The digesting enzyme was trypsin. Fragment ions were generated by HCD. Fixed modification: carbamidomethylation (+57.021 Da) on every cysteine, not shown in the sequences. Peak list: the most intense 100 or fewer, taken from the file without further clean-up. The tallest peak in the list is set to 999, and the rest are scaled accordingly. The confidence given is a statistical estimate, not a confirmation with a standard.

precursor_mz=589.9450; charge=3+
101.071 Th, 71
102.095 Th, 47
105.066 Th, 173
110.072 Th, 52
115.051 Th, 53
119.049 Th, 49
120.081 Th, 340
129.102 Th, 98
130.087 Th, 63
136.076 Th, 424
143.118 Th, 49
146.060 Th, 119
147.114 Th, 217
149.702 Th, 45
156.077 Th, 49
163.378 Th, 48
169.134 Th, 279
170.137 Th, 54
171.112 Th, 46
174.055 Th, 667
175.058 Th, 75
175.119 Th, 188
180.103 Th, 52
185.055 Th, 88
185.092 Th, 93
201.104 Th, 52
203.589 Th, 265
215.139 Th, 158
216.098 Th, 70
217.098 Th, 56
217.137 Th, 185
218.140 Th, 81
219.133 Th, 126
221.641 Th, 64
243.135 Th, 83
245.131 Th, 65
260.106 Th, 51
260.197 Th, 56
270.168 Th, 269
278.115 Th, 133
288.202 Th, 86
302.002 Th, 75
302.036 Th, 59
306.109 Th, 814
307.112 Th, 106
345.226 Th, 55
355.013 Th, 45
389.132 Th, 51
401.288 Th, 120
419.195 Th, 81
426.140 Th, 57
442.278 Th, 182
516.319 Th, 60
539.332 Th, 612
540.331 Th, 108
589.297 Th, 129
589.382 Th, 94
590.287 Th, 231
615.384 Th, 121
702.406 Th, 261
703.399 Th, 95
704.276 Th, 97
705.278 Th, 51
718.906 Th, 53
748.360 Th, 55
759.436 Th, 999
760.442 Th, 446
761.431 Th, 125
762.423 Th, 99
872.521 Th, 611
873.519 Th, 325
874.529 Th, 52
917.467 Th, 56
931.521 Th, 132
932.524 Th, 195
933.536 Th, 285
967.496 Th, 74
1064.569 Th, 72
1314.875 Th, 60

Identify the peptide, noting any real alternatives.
{"PMCVESFSQYPPLGR": "99%"}

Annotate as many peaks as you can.
m/z 101.071: Imm-Q
m/z 120.081: Imm-F
m/z 136.076: Imm-Y
m/z 175.119: y1
m/z 201.104: a2
m/z 221.641: y4++
m/z 270.168: y5++
m/z 345.226: y3
m/z 389.132: b3
m/z 442.278: y4
m/z 539.332: y5
m/z 540.331: y5 iso1
m/z 702.406: y6
m/z 704.276: b6
m/z 705.278: b6 iso1
m/z 1064.569: y9

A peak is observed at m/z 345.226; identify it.
m/z 345.226 is identified as y3, representing the last 3 residues (LGR), charge 1+.

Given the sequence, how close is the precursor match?
theoretical_mz=589.9446; error=+0.7 ppm.

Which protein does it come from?
Elongation factor 1-alpha 2 (EEF1A2, Q05639), residues 409 to 423.

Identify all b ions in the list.
b3 and b6.